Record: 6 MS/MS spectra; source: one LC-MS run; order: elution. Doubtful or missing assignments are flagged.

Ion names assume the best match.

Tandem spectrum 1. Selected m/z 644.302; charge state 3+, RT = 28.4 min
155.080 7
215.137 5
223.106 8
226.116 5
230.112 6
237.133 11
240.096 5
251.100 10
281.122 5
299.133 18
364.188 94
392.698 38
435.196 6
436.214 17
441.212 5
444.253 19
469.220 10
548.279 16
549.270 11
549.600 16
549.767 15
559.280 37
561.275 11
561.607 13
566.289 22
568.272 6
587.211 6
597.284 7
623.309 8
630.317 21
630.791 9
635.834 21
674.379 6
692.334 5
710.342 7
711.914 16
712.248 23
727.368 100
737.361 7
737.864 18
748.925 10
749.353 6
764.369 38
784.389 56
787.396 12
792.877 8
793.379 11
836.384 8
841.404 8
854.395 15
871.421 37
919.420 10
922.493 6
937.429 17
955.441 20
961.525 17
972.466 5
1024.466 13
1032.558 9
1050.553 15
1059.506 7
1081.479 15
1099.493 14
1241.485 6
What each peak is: nothing assigned
First choice: unidentified
Precursor neutral mass: 1929.884 Da

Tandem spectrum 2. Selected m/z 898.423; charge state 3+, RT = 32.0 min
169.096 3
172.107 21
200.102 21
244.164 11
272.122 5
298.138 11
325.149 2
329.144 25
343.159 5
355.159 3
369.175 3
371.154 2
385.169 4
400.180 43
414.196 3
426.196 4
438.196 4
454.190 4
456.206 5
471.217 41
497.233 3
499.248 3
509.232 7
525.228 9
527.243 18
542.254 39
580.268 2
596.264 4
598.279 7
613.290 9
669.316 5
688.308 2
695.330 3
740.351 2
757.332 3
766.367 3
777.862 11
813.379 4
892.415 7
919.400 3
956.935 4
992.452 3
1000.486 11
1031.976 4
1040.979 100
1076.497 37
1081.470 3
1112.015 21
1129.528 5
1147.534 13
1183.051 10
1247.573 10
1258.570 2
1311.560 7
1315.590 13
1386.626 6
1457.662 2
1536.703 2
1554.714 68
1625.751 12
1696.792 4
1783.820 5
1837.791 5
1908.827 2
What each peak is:
m/z 1040.979: y21^2
m/z 1554.714: y15
m/z 400.180: b4
m/z 471.217: b5
m/z 542.254: b6
m/z 1076.497: y22^2
m/z 329.144: b3
m/z 172.107: a2
m/z 200.102: b2
m/z 1112.015: y23^2
m/z 527.243: int PAESAA
m/z 1147.534: y24^2
m/z 1315.590: y12
m/z 1625.751: y16
m/z 244.164: y2
m/z 1000.486: y9
m/z 298.138: int PAE
m/z 777.862: y15^2
m/z 1183.051: y25^2
m/z 1247.573: y26^2
m/z 613.290: b7
m/z 892.415: y18^2
m/z 1386.626: y13
m/z 272.122: int AEA
m/z 456.206: int PAESA
m/z 1129.528: y10
m/z 1783.820: y18
m/z 343.159: int AEAA
m/z 813.379: y16^2
m/z 385.169: int PAES
m/z 426.196: int PAAGE
m/z 1031.976: y21-H2O^2
m/z 1696.792: y17
m/z 956.935: y19^2
m/z 369.175: int APAE
m/z 992.452: y20^2
m/z 169.096: int AP
m/z 1258.570: y11
m/z 1536.703: y15-H2O
m/z 1457.662: y14
m/z 688.308: y6
First choice: [Carbamidomethyl]-AAEAAAAPAESAAPAAGEEPSKEEGEPK
Match probability: 65%
Close rivals: none
Precursor neutral mass: 2692.247 Da

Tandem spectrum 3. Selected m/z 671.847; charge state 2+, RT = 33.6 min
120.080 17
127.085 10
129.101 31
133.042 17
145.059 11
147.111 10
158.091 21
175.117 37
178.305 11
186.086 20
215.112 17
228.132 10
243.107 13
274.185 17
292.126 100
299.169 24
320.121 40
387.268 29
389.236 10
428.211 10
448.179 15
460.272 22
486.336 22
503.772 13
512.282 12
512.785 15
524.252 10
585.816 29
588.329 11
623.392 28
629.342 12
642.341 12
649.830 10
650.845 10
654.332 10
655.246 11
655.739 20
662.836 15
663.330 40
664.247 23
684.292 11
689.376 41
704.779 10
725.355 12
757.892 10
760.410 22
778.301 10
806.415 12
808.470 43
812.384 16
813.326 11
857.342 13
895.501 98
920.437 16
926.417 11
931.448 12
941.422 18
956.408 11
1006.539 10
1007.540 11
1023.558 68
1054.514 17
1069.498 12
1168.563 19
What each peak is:
m/z 292.126: a2
m/z 895.501: y8
m/z 1023.558: y9
m/z 808.470: y7
m/z 320.121: b2
m/z 663.330: precursor-NH3^2
m/z 175.117: y1
m/z 387.268: y3
m/z 585.816: y10^2
m/z 623.392: y5
m/z 486.336: y4
m/z 158.091: y1-NH3
m/z 186.086: int GQ
m/z 1168.563: b10
m/z 120.080: imm. F
m/z 274.185: y2
m/z 662.836: precursor-H2O^2
m/z 512.785: y9^2 isotope
m/z 448.179: b3
m/z 503.772: y9-NH3^2
m/z 857.342: b7
m/z 512.282: y9^2
m/z 1069.498: b9
m/z 956.408: b8
m/z 145.059: a1
m/z 1007.540: y9-NH3 isotope
m/z 1006.539: y9-NH3
First choice: [Carbamidomethyl]-DFQSGQHVIVR
Match probability: 70%
Close rivals: D[Carbamidomethyl]FQSGQHVIVR 20%
Localization is not certain.
From protein: Vesicle-fusing ATPase (NSF, P46459)
Precursor neutral mass: 1341.679 Da

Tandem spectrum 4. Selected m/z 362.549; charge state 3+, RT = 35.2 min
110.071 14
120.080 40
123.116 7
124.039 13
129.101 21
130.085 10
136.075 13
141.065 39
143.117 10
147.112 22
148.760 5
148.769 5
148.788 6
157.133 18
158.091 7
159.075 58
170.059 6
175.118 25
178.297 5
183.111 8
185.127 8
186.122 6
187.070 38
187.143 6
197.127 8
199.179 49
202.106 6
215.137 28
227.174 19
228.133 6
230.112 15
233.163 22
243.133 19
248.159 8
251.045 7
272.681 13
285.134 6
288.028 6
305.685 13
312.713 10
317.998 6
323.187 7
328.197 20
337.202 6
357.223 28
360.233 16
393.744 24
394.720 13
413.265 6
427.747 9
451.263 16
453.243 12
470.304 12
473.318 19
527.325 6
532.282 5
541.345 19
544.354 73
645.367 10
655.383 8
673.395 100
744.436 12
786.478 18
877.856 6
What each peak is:
m/z 673.395: y5
m/z 544.354: y4
m/z 159.075: a2
m/z 199.179: int LL-CO
m/z 187.070: b2
m/z 215.137: int EL-CO
m/z 175.118: y1
m/z 393.744: y6^2
m/z 328.197: y5-H2O^2
m/z 227.174: int LL
m/z 473.318: y3
m/z 243.133: int EL
m/z 157.133: int AI-CO
m/z 786.478: y6
m/z 360.233: y2
m/z 272.681: y4^2
m/z 185.127: int AI
m/z 655.383: y5-H2O
m/z 158.091: y1-NH3
m/z 527.325: y4-NH3
m/z 337.202: y5^2
First choice: GELLEAIK[Carbamidomethyl]R
Match probability: 75%
Close rivals: none
Precursor neutral mass: 1084.625 Da

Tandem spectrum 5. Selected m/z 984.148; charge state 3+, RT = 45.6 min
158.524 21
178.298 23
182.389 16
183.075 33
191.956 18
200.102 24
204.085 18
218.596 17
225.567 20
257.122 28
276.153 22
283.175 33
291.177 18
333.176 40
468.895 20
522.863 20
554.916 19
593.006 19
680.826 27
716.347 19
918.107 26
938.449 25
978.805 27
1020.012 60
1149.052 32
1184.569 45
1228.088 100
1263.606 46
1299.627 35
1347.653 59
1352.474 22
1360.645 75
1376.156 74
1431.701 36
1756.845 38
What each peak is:
m/z 1228.088: y23^2
m/z 1376.156: y27^2
m/z 1020.012: y19^2
m/z 1347.653: y26^2
m/z 1263.606: y24^2
m/z 1184.569: y22^2
m/z 183.075: b2-NH3
m/z 1149.052: y21^2
m/z 257.122: b3
m/z 200.102: b2
m/z 276.153: y2
First choice: AQGPAASAEEPK[Carboxymethyl]PVEAPAANSDQTVTVKE
Match probability: 30%
Close rivals: none
Precursor neutral mass: 2949.422 Da

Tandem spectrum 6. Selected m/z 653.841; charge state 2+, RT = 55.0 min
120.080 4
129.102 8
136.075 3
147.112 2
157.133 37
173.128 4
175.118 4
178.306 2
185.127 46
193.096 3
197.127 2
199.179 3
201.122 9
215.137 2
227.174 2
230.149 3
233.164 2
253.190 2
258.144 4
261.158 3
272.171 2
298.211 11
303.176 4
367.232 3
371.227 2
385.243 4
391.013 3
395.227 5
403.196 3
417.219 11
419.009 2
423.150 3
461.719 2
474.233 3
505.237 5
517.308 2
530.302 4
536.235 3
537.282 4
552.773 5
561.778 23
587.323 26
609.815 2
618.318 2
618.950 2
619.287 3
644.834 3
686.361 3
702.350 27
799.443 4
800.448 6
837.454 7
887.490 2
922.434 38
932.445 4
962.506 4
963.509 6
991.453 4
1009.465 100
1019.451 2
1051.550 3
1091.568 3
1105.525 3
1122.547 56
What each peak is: nothing assigned
First choice: no peptide assigned
Precursor neutral mass: 1305.667 Da

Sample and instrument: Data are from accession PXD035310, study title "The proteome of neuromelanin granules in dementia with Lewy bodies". This one is from Homo sapiens. The proteins had been digested by trypsin. The instrument in this experiment was Orbitrap Fusion Lumos; ions were fragmented by HCD.